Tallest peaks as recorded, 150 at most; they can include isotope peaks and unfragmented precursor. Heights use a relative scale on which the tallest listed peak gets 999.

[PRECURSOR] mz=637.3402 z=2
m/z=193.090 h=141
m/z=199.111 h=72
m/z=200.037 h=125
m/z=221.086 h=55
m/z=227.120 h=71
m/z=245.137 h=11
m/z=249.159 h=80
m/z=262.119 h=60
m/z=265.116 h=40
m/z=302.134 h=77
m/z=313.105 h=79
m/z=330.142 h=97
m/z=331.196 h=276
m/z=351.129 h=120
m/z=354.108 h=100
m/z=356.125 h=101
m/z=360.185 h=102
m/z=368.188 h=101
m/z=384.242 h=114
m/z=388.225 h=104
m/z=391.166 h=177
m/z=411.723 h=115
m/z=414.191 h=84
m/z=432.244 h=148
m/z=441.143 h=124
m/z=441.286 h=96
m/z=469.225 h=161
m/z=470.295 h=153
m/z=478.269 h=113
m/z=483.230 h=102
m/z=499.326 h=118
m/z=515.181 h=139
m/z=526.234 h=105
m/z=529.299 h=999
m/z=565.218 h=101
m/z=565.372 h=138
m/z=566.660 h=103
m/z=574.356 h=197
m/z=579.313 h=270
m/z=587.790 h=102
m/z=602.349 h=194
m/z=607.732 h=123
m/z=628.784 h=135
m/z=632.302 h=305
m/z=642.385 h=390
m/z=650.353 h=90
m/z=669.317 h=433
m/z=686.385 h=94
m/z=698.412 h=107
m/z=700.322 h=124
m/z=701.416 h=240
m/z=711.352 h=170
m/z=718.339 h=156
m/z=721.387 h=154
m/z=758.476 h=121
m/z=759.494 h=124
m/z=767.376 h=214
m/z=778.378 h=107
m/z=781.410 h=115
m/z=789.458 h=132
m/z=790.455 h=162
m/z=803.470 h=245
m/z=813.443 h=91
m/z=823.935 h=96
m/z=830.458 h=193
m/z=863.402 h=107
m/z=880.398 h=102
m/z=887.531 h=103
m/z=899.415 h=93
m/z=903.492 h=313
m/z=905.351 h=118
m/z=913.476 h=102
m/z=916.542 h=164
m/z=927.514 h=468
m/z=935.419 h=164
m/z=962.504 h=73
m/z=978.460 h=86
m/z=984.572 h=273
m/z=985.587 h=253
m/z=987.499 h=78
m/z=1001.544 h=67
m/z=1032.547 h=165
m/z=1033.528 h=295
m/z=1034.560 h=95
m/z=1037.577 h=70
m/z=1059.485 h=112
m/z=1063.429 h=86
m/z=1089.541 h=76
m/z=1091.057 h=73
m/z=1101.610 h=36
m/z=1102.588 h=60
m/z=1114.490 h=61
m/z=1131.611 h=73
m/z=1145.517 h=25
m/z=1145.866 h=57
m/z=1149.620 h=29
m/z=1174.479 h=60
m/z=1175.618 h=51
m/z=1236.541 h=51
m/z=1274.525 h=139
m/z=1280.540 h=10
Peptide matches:
  AAVENFLPTPSK, near certain
Modified residues: none
Molecular formula: C58H92N14O18
Monoisotopic mass: 1272.6714 Da
Mass error: -4.4 ppm
Cleavages seen: 8 of 11
Precursor neutral mass: 1272.666 Da
Fragment annotation: 331.196 = y3 +PSK, 432.244 = y4 +T, 529.299 = y5 +P, 642.385 = y6 +L, 789.458 = y7 +F, 903.492 = y8 +N, 1032.547 = y9 +E, 1131.611 = y10 +V, 632.302 = b6

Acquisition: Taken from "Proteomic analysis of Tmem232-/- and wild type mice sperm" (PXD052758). Derived from Mus musculus. Sample conditions: material: sperm from caudal epididymis; time: 8 weeks old; multiplexed genotypes: Tmem232 knockout and wild type. Protein digestion was performed with trypsin. The spectra were recorded on timsTOF Pro. Charge deconvolution was applied to those fragments whose charge was readable.